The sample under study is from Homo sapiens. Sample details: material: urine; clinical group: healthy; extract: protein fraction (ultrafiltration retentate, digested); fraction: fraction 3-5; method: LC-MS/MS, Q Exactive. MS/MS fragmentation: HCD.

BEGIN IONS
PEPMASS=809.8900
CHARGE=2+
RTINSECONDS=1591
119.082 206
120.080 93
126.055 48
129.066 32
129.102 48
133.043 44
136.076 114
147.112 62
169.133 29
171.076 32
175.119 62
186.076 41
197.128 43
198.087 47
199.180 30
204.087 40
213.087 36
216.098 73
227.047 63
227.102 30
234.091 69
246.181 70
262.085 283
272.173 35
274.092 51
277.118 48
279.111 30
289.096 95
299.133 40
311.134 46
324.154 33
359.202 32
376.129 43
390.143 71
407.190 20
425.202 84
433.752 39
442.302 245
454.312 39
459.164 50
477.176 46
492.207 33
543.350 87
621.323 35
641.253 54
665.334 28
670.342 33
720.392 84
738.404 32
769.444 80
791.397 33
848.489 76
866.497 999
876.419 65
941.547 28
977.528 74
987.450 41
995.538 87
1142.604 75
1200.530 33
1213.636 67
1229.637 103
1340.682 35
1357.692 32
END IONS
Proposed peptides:
- TC(+57.02)QSFEPPETPVVK: very high, 99%
Modifications: carbamidomethylation on C2; Chemical formula: C71H111N17O24S; Calculated monoisotopic mass: 1617.7709 Da; Matched intensity: 70%; Backbone bonds with an ion: 10 of 13; Protein's organism: Homo sapiens
Ions assigned: 120.080 (F immonium), 129.102 (y_1-H2O), 133.043 (C(cam) immonium), 147.112 (y_1), 169.133 (int PV-CO), 197.128 (int PV), 198.087 (int QS-H2O), 216.098 (int QS), 227.102 (int EP), 234.091 (a_2), 246.181 (y_2), 262.085 (b_2), 277.118 (int FE), 289.096 (int C(+57.02)Q), 324.154 (int EPP), 376.129 (int C(+57.02)QS), 390.143 (b_3), 425.202 (int PPET), 433.752 (y_8^2), 442.302 (y_4), 459.164 (b_4-H2O), 477.176 (b_4), 492.207 (int QSFE), 543.350 (y_5), 621.323 (int PPETPV), 670.342 (y_12-H2O^2), 769.444 (y_7), 848.489 (y_8-H2O), 866.497 (y_8), 977.528 (y_9-H2O), 995.538 (y_9), 1142.604 (y_10), 1229.637 (y_11), 1340.682 (y_12-NH3), 1357.692 (y_12)